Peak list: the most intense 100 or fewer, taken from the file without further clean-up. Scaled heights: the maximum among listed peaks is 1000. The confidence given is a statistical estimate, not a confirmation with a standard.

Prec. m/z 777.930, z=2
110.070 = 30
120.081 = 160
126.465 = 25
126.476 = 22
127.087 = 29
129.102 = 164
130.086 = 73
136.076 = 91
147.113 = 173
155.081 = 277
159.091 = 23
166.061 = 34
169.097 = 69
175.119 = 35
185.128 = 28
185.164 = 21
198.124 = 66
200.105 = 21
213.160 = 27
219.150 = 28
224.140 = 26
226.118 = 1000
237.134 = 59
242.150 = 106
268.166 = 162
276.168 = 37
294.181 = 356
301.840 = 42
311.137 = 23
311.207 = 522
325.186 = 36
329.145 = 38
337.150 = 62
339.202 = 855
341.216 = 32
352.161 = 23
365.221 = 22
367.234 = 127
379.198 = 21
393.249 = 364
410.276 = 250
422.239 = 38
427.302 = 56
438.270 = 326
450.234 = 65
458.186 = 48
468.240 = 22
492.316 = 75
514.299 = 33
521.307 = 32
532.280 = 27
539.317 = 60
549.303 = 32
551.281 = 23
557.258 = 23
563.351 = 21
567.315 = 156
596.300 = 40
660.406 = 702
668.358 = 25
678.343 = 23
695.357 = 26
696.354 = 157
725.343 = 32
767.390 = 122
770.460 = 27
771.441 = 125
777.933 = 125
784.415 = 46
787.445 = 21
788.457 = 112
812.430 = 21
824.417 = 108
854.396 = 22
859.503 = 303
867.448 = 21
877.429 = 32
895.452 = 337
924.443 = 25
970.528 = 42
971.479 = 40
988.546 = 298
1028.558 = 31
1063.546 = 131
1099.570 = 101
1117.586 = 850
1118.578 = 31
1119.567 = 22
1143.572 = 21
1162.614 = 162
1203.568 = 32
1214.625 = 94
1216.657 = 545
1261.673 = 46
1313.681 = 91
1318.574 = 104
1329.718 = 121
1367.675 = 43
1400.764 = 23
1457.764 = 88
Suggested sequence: PGALVEEAQPAVVFK - secure, 99%
Formula: C72H115N17O21; Backbone bonds with an ion: 13 of 14; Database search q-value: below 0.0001; Protein: TauD/TfdA-like domain-containing protein (SMACR_02737, A0A8S9A6P8); Position in protein: 3-17; Species: Sordaria macrospora; Precursor neutral mass: 1553.845 Da; Termini: one end was not made by the enzyme
What each peak is:
- F immonium, 120.081
- a(2), 127.087
- y(1)-H2O, 129.102
- y(1)-NH3, 130.086
- y(1), 147.113
- b(2), 155.081
- internal PA, 169.097
- internal AL, 185.128
- internal LV-CO, 185.164
- a(3), 198.124
- internal LV, 213.160
- b(3), 226.118
- internal GAL, 242.150
- internal PAV, 268.166
- y(2)-H2O, 276.168
- y(2), 294.181
- internal EAQ-H2O, 311.137
- a(4), 311.207
- internal EAQ, 329.145
- b(4), 339.202
- internal GALV, 341.216
- internal PAVV, 367.234
- y(3), 393.249
- a(5), 410.276
- b(5), 438.270
- internal EEAQ, 458.186
- y(4), 492.316
- internal PAVVF, 514.299
- a(6), 539.317
- b(6)-H2O, 549.303
- y(5), 563.351
- b(6), 567.315
- y(6), 660.406
- a(7), 668.358
- b(7)-H2O, 678.343
- b(7), 696.354
- b(8), 767.390
- y(7)-NH3, 771.441
- prec(2+), 777.933
- y(7), 788.457
- y(8), 859.503
- b(9)-H2O, 877.429
- b(9), 895.452
- y(9)-H2O, 970.528
- y(9), 988.546
- b(11), 1063.546
- y(10)-H2O, 1099.570
- y(10), 1117.586
- b(12), 1162.614
- y(11), 1216.657
- b(13), 1261.673
- y(13), 1400.764

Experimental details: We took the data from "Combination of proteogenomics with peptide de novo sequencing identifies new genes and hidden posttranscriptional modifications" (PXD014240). Taxonomy: Sordaria macrospora. Sample details: strain: R19027 (wild type); genotype: wild type; genome: PRJNA391581; material: mycelium; time: 7 days; medium: BMM liquid medium; method: trypsin digestion, pH 8. The digest was prepared with trypsin.